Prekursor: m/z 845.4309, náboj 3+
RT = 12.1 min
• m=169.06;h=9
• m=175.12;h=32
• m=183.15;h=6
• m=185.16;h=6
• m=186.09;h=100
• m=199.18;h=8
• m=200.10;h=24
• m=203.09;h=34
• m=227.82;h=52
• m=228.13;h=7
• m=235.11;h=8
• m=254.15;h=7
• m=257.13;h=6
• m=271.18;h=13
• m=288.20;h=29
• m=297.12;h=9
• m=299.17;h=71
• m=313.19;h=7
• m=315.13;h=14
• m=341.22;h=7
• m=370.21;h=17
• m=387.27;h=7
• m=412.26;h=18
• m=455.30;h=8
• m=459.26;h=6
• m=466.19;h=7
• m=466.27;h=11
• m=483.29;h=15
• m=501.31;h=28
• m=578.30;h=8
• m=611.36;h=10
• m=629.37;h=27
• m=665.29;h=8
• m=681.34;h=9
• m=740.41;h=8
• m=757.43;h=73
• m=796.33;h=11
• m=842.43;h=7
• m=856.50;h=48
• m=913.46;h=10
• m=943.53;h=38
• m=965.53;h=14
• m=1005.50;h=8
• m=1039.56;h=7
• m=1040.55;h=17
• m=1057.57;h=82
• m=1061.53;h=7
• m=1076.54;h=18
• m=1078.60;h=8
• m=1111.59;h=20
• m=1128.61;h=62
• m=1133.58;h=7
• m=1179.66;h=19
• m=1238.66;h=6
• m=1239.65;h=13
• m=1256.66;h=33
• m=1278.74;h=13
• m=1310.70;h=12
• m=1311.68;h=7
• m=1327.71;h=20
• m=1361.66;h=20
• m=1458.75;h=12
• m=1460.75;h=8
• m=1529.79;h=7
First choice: ANILAQSGSYAMAQANSVQQNVLR
Estimated probability: 99%
Modifications: none; Formula: C106H176N34O36S; Error: +0.1 ppm; Bonds covered: 20 of 23; Residues whose order the peaks leave open: A1-N2, S7-S9
Fragment assignments: b2-NH3 at 169.06 | y1 at 175.12 | b2 at 186.09 | AQ internal at 200.10 | AM internal at 203.09 | NI internal at 228.13 | YA internal at 235.11 | QQ internal at 257.13 | a3 at 271.18 | y2 at 288.20 | b3 at 299.17 | LAQ internal at 313.19 | NIL internal at 341.22 | y3 at 387.27 | b4 at 412.26 | a5 at 455.30 | b5-NH3 at 466.27 | b5 at 483.29 | y4 at 501.31 | b6 at 611.36 | y5 at 629.37 | y6-NH3 at 740.41 | y6 at 757.43 | b9 at 842.43 | y7 at 856.50 | y8 at 943.53 | b10 at 1005.50 | y9-H2O at 1039.56 | y9-NH3 at 1040.55 | y9 at 1057.57 | b11 at 1076.54 | y10-NH3 at 1111.59 | y10 at 1128.61 | y11-H2O at 1238.66 | y11-NH3 at 1239.65 | y11 at 1256.66 | y12 at 1327.71 | y13 at 1458.75 | y14 at 1529.79

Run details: The protein sample was treated with trypsin for digestion. Instrument for these spectra: Orbitrap Exploris 240.